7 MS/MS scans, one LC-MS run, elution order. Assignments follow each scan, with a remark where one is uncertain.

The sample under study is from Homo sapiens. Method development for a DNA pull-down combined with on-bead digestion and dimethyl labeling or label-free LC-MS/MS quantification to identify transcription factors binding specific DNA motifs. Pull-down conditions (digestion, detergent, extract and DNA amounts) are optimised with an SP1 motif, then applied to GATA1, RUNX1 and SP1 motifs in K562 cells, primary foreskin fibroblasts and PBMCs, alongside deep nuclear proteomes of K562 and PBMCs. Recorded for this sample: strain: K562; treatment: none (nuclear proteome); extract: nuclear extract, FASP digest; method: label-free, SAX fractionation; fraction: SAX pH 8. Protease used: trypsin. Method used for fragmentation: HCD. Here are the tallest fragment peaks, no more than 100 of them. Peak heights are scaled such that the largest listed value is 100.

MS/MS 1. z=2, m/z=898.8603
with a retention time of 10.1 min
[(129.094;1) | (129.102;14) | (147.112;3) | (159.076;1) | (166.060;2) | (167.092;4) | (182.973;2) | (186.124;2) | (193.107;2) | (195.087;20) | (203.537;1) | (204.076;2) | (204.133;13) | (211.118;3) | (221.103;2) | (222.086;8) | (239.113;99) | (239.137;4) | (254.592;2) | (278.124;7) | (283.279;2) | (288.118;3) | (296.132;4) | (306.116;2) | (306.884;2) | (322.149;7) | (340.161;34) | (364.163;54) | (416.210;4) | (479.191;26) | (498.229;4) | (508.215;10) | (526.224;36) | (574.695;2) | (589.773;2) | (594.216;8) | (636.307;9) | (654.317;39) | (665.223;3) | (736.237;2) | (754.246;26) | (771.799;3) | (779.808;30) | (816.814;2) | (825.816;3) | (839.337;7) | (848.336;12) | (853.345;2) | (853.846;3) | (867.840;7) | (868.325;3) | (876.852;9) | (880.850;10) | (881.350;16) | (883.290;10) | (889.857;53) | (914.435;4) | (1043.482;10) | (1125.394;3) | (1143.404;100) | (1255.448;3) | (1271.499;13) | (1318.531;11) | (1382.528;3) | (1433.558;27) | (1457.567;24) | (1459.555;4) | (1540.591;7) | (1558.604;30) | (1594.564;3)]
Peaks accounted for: 147.112 is y1, 204.133 is y2, 364.163 is y3, 479.191 is y4, 594.216 is y5, 754.246 is y6, 883.290 is y7, 1143.404 is y9, 1271.499 is y10, 1457.567 is y12, 1558.604 is y13, 779.808 is y13++, 848.336 is y14++, 239.113 is b2, 340.161 is b3, 526.224 is b5, 654.317 is b6, 914.435 is b8, 1043.482 is b9, 1318.531 is b11, 1433.558 is b12, 825.816 is b14++, 129.102 is y1-H2O, 186.124 is y2-H2O, 736.237 is y6-H2O, 1125.394 is y9-H2O, 1382.528 is y11-H2O, 1540.591 is y13-H2O, 839.337 is y14-H2O++, 221.103 is b2-H2O, 322.149 is b3-H2O, 508.215 is b5-H2O, 636.307 is b6-H2O, 211.118 is a2, 498.229 is a5, 889.857 is precursor-H2O++, 159.076 is internal TG, 278.124 is internal HTG-H2O, 288.118 is internal TGE, 296.132 is internal HTG, 416.210 is internal TGEK, 665.223 is internal PYEC(cam)D
Match: THTGEKPYEC(cam)DDC(cam)GK, 99%

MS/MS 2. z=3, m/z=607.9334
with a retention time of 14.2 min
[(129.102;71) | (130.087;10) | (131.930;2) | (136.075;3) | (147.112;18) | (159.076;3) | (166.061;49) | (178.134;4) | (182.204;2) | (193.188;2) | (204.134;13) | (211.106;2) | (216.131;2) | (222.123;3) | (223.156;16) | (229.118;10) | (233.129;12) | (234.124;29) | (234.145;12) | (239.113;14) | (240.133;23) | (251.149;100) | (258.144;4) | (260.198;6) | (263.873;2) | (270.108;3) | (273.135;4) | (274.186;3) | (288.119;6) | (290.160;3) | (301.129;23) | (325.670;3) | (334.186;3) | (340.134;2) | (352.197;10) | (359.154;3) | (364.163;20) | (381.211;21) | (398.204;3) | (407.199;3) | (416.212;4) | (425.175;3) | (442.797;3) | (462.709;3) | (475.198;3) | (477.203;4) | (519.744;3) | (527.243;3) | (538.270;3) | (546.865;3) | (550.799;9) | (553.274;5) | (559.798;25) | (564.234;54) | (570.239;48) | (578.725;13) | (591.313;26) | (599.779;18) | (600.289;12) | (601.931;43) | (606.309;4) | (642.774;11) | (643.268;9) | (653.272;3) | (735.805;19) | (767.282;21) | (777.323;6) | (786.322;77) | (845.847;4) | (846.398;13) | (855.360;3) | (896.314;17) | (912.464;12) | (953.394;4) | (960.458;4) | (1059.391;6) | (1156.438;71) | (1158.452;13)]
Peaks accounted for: no assignments
Match: no reliable match

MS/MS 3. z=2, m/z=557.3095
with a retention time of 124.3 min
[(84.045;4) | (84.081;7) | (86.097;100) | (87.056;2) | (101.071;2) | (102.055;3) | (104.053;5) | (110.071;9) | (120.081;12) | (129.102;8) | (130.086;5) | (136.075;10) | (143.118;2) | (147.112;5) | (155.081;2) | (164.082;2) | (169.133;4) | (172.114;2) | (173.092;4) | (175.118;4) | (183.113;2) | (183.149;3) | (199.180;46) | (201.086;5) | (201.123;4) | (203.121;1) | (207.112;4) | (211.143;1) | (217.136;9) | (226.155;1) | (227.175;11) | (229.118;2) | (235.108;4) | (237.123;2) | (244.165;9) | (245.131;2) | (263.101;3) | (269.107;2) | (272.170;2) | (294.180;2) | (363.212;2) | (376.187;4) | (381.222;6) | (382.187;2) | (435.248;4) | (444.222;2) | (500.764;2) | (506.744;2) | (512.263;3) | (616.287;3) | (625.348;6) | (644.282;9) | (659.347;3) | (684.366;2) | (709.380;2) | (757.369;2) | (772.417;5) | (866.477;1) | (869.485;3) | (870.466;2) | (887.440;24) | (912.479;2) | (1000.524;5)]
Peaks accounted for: 147.112 is y1, 244.165 is y2, 381.222 is y3, 512.263 is y4, 625.348 is y5, 772.417 is y6, 887.440 is y7, 444.222 is y7++, 1000.524 is y8, 500.764 is y8++, 227.175 is b2, 129.102 is y1-H2O, 130.086 is y1-NH3, 226.155 is y2-H2O, 363.212 is y3-H2O, 199.180 is a2, 201.123 is internal LN(deam)-CO, 217.136 is internal LM-CO, 229.118 is internal LN(deam), 235.108 is internal N(deam)F-CO, 245.131 is internal LM, 263.101 is internal N(deam)F, 269.107 is internal MH, 376.187 is internal LN(deam)F, 382.187 is internal LMH, 84.081 is imm K-NH3, 86.097 is imm L/I, 104.053 is imm M, 110.071 is imm H, 120.081 is imm F
Match: ILN(deam)FLMHPK, 99%

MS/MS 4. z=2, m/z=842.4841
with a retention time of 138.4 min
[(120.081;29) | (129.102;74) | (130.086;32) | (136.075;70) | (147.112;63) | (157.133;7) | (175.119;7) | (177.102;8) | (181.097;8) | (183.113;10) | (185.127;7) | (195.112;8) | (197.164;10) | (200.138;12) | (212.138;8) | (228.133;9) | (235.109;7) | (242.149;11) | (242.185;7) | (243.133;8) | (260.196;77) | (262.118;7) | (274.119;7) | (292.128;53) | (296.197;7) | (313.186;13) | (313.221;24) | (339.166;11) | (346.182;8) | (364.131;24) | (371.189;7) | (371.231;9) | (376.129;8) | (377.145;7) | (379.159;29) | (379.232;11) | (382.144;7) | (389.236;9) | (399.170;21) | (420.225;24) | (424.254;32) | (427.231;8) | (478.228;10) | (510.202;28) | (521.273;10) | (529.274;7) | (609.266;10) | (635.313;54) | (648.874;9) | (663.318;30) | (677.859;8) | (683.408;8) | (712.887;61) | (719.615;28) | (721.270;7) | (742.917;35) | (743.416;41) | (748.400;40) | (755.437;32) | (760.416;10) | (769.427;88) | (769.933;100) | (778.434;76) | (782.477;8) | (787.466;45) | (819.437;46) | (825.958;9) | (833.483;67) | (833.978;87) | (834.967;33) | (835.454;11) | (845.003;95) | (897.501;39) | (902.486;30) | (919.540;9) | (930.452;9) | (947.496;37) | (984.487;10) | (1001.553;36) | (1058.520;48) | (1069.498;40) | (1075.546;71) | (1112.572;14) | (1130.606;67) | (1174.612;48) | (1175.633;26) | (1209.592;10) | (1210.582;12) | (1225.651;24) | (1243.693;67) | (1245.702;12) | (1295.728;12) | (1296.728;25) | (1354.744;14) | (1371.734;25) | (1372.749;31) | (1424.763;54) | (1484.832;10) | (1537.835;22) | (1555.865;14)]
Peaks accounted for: 147.112 is y1, 260.196 is y2, 389.236 is y3, 787.466 is y6, 902.486 is y7, 1001.553 is y8, 1130.606 is y9, 1243.693 is y10, 1371.734 is y11, 1484.832 is y12, 742.917 is y12++, 1555.865 is y13, 778.434 is y13++, 200.138 is b2, 313.221 is b3, 683.408 is b6, 782.477 is b7, 897.501 is b8, 1295.728 is b11, 1424.763 is b12, 712.887 is b12++, 1537.835 is b13, 769.427 is b13++, 129.102 is y1-H2O, 130.086 is y1-NH3, 242.185 is y2-H2O, 371.231 is y3-H2O, 677.859 is y11-NH3++, 769.933 is y13-NH3++, 183.113 is b2-NH3, 296.197 is b3-NH3, 424.254 is b4-NH3, 760.416 is b13-H2O++, 833.483 is precursor-H2O++, 833.978 is precursor-NH3++, 157.133 is internal AL-CO, 185.127 is internal AL, 242.149 is internal LQ, 243.133 is internal LE, 313.186 is internal ALQ, 371.189 is internal QLE, 743.416 is y12++ 13C, 1372.749 is y11 13C
Match: KALQLEVDRLEELK, 99%

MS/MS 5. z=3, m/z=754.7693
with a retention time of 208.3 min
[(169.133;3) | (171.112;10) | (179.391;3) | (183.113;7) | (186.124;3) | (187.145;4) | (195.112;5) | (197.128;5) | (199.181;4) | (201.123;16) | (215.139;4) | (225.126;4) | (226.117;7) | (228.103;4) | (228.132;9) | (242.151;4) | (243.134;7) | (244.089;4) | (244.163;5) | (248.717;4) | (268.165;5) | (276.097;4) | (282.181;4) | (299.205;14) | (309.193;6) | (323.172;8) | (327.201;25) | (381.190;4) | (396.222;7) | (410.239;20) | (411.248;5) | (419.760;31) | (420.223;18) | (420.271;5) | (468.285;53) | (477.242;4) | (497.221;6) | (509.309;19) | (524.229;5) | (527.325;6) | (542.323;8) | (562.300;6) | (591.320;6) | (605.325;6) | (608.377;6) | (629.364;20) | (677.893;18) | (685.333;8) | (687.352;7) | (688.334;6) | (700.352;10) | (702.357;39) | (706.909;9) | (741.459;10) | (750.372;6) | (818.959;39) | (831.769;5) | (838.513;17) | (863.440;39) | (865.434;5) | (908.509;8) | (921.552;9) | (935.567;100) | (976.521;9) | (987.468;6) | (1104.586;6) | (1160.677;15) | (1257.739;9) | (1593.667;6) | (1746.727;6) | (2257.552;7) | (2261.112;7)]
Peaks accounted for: 741.459 is y7, 838.513 is y8, 419.760 is y8++, 935.567 is y9, 468.285 is y9++, 1160.677 is y11, 629.364 is y12++, 677.893 is y13++, 818.959 is y16++, 171.112 is b2, 228.132 is b3, 327.201 is b4, 908.509 is b10, 411.248 is y8-NH3++, 309.193 is b4-H2O, 608.377 is b7-H2O, 299.205 is a4, 183.113 is internal SL-H2O, 187.145 is internal TI-CO, 195.112 is internal PP, 197.128 is internal TI-H2O, 201.123 is internal SL, 215.139 is internal TI, 226.117 is internal PQ, 323.172 is internal PPQ, 396.222 is internal LPQG, 420.223 is internal PPPQ, 477.242 is internal PQGPP
Match: VAGVVSLPQGPPPQPPPTIVVGR, 90%

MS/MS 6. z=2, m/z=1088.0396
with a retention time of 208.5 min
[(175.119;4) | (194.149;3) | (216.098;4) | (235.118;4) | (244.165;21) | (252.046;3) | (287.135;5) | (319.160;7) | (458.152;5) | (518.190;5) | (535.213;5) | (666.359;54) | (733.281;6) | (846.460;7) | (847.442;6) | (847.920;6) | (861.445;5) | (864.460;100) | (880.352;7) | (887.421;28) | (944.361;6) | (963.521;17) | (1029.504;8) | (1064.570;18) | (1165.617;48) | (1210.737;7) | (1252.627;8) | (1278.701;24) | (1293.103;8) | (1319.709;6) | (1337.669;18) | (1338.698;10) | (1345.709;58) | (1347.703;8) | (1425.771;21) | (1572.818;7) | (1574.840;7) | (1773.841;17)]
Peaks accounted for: 319.160 is y3, 666.359 is y6, 864.460 is y8, 963.521 is y9, 1064.570 is y10, 1165.617 is y11, 1278.701 is y12, 1425.771 is y13, 216.098 is b2, 458.152 is b5-NH3, 733.281 is b7-NH3, 880.352 is b8-NH3, 235.118 is internal PH
Match: NTN(deam)GSQFFITTVPTPHLDGK, 95%

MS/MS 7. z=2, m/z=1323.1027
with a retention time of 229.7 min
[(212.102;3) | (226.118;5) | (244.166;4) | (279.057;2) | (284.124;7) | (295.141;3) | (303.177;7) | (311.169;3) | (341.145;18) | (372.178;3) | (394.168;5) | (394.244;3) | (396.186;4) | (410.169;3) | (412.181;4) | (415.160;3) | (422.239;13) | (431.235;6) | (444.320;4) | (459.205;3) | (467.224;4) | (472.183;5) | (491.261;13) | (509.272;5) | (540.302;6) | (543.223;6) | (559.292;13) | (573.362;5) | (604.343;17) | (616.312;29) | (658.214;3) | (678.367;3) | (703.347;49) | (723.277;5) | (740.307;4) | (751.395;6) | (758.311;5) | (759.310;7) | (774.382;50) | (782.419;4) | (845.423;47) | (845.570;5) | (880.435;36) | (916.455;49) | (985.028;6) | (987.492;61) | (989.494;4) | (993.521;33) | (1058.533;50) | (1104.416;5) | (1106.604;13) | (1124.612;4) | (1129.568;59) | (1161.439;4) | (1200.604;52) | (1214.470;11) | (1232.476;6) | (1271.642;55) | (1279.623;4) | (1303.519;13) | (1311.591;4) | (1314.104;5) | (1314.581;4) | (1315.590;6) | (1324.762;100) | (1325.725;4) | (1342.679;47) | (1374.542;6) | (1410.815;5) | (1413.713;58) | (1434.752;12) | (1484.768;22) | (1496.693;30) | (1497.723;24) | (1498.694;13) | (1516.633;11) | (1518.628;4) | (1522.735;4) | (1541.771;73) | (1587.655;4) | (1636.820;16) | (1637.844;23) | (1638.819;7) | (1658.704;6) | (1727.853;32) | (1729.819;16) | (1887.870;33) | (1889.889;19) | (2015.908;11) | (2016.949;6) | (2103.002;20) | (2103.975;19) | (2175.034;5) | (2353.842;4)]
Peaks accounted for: 303.177 is y2, 431.235 is y3, 559.292 is y5, 616.312 is y6, 703.347 is y7, 774.382 is y8, 845.423 is y9, 916.455 is y10, 987.492 is y11, 1058.533 is y12, 1129.568 is y13, 1200.604 is y14, 1271.642 is y15, 1342.679 is y16, 1413.713 is y17, 1484.768 is y18, 1541.771 is y19, 1727.853 is y20, 1887.870 is y21, 226.118 is b3, 341.145 is b4, 472.183 is b5, 543.223 is b6, 758.311 is b8, 1104.416 is b10, 1161.439 is b11, 1232.476 is b12, 1303.519 is b13, 1374.542 is b14, 1516.633 is b16, 1587.655 is b17, 1658.704 is b18, 740.307 is b8-H2O, 1214.470 is b12-H2O, 1314.104 is precursor-H2O++, 1314.581 is precursor-NH3++, 284.124 is internal PAD, 415.160 is internal PADM
Match: GPADMASQC(cam)WGAAAAAAAAAAASGGAQQR, 99%